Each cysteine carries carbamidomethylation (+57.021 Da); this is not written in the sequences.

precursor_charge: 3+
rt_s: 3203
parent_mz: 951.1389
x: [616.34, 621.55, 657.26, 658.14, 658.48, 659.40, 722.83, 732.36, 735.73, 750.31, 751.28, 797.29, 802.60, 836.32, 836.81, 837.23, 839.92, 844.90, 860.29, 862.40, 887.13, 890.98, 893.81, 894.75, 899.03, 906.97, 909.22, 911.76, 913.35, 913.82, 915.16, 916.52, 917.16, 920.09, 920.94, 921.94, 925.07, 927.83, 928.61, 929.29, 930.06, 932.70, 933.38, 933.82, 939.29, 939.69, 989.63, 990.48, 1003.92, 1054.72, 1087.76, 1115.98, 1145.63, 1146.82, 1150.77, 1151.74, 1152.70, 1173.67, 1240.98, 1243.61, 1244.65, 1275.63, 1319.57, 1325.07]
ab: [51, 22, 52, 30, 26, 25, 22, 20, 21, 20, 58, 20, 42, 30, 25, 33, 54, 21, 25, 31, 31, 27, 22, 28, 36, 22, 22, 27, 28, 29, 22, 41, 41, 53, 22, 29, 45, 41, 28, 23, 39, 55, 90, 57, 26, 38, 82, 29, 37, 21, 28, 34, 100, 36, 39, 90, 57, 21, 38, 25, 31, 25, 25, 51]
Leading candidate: KDEEDTTAVAIGGSASSSPVTLNGGGFVGK (0.60); else none of these (0.40)
Measured neutral mass: 2850.395 Da
Marked peaks:
  621.55 y7+
  839.92 y19++
  844.90 b18-H2O++
  989.63 b9+
  990.48 b9+ 13C
  1115.98 b23++
  1145.63 y12+
  1146.82 y12+ 13C
  1319.57 y14+
  1325.07 b28++

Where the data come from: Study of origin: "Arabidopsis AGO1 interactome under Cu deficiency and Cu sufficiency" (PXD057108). The origin of the sample is Arabidopsis thaliana. Sample conditions: strain: Col-0; material: seedlings; time: 12 days growth; extract: Strep-Tactin affinity purification of TST-AGO1 complexes. The peptides come from proteins digested with trypsin. MS/MS on Orbitrap Fusion, fragmentation by CID. The fragment scans are low resolution (about ±0.5 m/z).